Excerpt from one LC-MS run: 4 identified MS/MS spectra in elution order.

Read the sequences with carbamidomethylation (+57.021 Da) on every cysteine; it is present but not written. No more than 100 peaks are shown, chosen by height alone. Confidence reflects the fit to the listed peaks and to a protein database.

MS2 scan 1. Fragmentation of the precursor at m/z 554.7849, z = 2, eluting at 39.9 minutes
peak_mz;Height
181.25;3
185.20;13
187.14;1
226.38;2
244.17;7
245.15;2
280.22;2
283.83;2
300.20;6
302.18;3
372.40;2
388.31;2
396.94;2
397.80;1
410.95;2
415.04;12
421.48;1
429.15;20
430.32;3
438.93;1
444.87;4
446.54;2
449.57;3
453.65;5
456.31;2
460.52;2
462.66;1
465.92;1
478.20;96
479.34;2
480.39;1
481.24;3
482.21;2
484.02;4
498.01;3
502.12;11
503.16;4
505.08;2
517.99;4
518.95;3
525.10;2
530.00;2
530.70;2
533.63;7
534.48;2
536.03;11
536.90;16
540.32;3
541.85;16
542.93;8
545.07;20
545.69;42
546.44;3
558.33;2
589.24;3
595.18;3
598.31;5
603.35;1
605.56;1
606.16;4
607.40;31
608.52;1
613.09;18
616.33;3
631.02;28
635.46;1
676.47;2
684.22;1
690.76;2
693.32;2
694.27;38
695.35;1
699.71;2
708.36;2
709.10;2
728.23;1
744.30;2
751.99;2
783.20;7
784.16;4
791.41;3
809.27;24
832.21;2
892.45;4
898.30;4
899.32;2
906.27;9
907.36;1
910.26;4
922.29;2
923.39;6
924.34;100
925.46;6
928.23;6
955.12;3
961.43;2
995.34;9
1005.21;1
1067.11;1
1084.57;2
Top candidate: LADDSEPTVR(+6.02)
Probability correct: 0.99
Could also be: none
Ions assigned: 924.34 = y8+, 478.20 = y4+, 545.69 = prec-H2O++, 694.27 = y6+, 607.40 = y5+, 631.02 = b6+, 809.27 = y7+, 613.09 = b6-H2O+, 185.20 = b2+, 415.04 = b4+, 502.12 = b5+, 906.27 = y8-H2O+, 995.34 = y9+, 928.23 = b9+, 925.46 = y8+ M+1, 910.26 = b9-H2O+, 484.02 = b5-H2O+, 503.16 = b5+ M+1, 589.24 = y5-H2O+, 479.34 = y4+ M+1, 907.36 = y8-H2O+ M+1, 695.35 = y6+ M+1, 608.52 = y5+ M+1

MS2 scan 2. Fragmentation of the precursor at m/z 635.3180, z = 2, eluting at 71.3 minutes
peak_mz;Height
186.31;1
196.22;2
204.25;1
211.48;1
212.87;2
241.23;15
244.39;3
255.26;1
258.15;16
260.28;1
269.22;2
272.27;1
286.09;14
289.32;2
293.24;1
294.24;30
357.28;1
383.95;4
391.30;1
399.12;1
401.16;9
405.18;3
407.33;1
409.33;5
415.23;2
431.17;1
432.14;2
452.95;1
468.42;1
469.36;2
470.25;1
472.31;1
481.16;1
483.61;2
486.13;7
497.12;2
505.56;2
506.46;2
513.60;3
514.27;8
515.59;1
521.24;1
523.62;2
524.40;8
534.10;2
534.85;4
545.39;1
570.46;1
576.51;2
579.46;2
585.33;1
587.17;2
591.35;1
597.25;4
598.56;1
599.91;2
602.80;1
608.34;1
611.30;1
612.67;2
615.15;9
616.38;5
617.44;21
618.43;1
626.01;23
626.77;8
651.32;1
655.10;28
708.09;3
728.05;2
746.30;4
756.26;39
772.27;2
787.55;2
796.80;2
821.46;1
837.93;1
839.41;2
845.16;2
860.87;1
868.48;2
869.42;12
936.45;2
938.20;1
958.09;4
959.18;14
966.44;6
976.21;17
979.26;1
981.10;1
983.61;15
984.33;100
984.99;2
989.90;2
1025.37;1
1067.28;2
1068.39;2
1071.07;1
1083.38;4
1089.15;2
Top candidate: WVDLTMDDIR(+6.02)
Probability correct: 0.99
Could also be: none
Ions assigned: 984.33 = y8+, 756.26 = y6+, 294.24 = y2+, 655.10 = y5+, 626.01 = prec-H2O++, 976.21 = b8+, 258.15 = a2+, 286.09 = b2+, 869.42 = y7+, 615.15 = b5+, 401.16 = b3+, 524.40 = y4+, 514.27 = b4+, 486.13 = a4+, 966.44 = y8-H2O+, 409.33 = y3+, 1083.38 = y9+, 597.25 = b5-H2O+, 746.30 = b6+

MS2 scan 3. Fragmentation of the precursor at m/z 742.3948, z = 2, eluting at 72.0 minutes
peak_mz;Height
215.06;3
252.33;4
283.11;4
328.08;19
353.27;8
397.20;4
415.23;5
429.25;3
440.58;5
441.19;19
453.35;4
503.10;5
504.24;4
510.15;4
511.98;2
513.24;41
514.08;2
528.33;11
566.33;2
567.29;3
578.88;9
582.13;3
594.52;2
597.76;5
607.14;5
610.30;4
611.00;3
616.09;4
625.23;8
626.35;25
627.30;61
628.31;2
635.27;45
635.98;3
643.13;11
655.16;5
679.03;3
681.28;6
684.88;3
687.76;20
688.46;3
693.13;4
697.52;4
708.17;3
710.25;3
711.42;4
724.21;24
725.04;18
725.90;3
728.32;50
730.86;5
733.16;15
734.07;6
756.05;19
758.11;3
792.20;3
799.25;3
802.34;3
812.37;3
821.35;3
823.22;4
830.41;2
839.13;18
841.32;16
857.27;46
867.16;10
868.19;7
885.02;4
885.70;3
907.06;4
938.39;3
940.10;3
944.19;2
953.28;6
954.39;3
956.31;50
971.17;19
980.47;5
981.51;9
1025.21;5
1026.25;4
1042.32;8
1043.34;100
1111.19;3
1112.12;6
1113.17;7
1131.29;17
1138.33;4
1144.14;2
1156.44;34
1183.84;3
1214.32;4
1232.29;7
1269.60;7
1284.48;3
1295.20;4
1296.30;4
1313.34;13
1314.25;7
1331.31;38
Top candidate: DVLLSDLTNCTVK(+6.02)
Probability correct: 0.99
Could also be: none
Ions assigned: 1043.34 = y9+, 627.30 = y5+, 956.31 = y8+, 728.32 = y6+, 857.27 = b8+, 635.27 = y11++, 513.24 = y4+, 1331.31 = b12+, 1156.44 = y10+, 626.35 = y11-H2O++, 971.17 = b9+, 756.05 = b7+, 441.19 = b4+, 328.08 = b3+, 839.13 = b8-H2O+, 1131.29 = b10+, 841.32 = y7+, 733.16 = prec-H2O++, 1313.34 = b12-H2O+, 528.33 = b5+, 643.13 = b6+, 578.88 = y10++, 625.23 = b6-H2O+, 353.27 = y3+, 1232.29 = b11+, 1314.25 = b12-H2O+ M+1, 1269.60 = y11+, 953.28 = b9-H2O+, 823.22 = y7-H2O+, 1214.32 = b11-H2O+, 510.15 = b5-H2O+, 710.25 = y6-H2O+, 938.39 = y8-H2O+, 215.06 = b2+, 628.31 = y5+ M+1, 514.08 = y4+ M+1

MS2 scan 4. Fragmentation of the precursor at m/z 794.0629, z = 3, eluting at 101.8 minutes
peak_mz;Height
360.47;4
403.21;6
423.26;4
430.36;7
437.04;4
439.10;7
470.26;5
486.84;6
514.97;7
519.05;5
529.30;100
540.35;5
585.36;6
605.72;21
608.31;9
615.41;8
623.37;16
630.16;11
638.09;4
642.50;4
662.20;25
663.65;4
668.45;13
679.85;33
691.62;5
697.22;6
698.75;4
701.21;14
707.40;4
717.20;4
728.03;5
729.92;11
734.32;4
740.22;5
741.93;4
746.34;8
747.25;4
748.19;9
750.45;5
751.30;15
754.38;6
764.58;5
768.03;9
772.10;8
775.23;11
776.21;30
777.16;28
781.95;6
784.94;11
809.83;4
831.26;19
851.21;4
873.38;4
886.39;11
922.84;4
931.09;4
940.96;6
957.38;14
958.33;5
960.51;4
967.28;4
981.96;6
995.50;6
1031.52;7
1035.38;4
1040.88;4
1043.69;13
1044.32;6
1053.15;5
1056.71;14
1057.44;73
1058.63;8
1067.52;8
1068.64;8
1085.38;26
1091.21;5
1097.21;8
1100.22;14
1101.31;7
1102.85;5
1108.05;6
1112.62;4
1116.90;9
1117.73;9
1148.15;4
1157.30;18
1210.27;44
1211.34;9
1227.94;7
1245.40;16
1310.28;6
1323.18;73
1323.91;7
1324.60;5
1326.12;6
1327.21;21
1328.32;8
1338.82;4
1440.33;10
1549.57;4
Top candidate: VFIMDSCDELIPEYLNFIR(+6.02)
Probability correct: 0.99
Could also be: none
Ions assigned: 529.30 = y8++, 1323.18 = b11+, 1057.44 = y8+, 1210.27 = b10+, 662.20 = b11++, 605.72 = b10++, 831.26 = y6+, 1100.22 = b18++, 668.45 = y5+, 1043.69 = b17++, 775.23 = b13++, 1211.34 = b10+ M+1, 1067.52 = y17++, 1097.21 = b9+, 1058.63 = y8+ M+1, 1549.57 = b13+

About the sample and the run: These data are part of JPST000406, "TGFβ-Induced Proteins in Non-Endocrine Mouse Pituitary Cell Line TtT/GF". The biological source of the sample is Mus musculus. TtT/GF cells SILAC-labelled (light Arg/Lys vs 13C6 Arg/Lys); vehicle (light) mixed with TGFβ or SB431542 (heavy) samples; proteins fractionated into about 24 fractions; LC-MS/MS on LTQ Orbitrap. Sample details: strain: TtT/GF; material: cultured cells; silac mix: vehicle (light) and SB431542 TGFβ receptor I inhibitor (heavy); fraction: fraction 1. The digestion used trypsin. The instrument used was LTQ Orbitrap. Fragment masses are of low resolution, good to about 0.5 m/z.